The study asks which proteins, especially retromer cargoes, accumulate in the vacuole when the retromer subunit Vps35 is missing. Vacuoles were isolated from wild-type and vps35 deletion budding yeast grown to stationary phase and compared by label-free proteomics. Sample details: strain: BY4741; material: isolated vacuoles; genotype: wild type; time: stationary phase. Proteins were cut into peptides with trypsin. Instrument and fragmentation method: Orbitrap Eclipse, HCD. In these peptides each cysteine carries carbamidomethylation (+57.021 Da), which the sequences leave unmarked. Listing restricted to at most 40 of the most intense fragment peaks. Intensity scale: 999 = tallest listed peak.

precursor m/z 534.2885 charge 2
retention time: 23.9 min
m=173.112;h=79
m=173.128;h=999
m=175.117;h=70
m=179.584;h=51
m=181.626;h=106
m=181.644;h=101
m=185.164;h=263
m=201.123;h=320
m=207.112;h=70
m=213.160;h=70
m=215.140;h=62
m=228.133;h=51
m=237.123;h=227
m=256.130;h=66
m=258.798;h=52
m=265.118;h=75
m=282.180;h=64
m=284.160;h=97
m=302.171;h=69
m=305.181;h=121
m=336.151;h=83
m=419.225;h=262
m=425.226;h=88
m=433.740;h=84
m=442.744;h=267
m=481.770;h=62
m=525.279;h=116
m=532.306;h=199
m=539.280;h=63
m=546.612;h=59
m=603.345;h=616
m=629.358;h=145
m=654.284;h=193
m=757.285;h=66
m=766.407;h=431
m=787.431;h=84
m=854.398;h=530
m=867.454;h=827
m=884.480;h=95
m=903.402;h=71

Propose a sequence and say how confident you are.
SLTYAINTGK, almost certain

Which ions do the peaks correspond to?
  305.181 y3
  419.225 y4
  532.306 y5
  603.345 y6
  766.407 y7
  867.454 y8
  201.123 b2
  302.171 b3
  425.226 y8-H2O²⁺
  481.770 y9-H2O²⁺
  284.160 b3-H2O
  173.128 a2
  525.279 parent-H2O²⁺
  215.140 int. LT
  228.133 int. IN
  237.123 int. TY-CO
  265.118 int. TY
  336.151 int. TYA

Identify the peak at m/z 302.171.
The peak at m/z 302.171 is assigned to b3, which represents the first 3 residues (SLT), charge 1+.